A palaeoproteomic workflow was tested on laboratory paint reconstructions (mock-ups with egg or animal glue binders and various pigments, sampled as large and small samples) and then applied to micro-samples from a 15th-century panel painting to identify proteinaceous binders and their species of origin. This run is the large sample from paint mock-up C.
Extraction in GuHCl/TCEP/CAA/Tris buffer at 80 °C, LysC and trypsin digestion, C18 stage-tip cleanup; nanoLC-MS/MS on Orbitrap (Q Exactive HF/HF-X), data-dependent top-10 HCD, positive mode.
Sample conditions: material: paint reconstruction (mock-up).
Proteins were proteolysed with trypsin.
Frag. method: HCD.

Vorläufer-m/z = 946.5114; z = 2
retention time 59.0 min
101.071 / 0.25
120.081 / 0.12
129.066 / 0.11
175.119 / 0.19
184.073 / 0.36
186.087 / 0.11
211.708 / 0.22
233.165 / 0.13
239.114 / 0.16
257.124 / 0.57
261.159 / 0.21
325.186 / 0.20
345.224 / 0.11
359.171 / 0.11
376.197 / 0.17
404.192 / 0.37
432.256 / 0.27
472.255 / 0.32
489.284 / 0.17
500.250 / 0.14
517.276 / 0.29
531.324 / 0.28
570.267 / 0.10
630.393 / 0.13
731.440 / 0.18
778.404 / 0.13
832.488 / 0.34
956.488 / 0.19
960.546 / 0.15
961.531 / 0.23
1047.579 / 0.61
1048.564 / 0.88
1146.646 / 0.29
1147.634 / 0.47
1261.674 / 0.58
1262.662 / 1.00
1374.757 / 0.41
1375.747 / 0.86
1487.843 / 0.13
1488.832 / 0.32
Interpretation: AGQFLLDVSQ(deam)TTVVSGIR [more likely than not]; else AGQFLLDVSQTTVVSGIR selected as M+1 [less likely]
Neutral mass: 1891.008 Da
Annotated peaks, taking the likeliest candidate: 1262.662 [y12] | 1048.564 [y10] | 1375.747 [y13] | 257.124 [b3] | 1147.634 [y11] | 404.192 [b4] | 832.488 [y8] | 1488.832 [y14] | 517.276 [b5] | 531.324 [y5] | 432.256 [y4] | 101.071 [a2] | 961.531 [y9] | 261.159 [internal FL] | 175.119 [y1] | 731.440 [y7] | 489.284 [a5] | 376.197 [a4] | 239.114 [b3-H2O] | 500.250 [b5-NH3] | 233.165 [internal FL-CO] | 630.393 [y6] | 120.081 [immonium F] | 186.087 [internal GQ] | 345.224 [y3] | 129.066 [b2]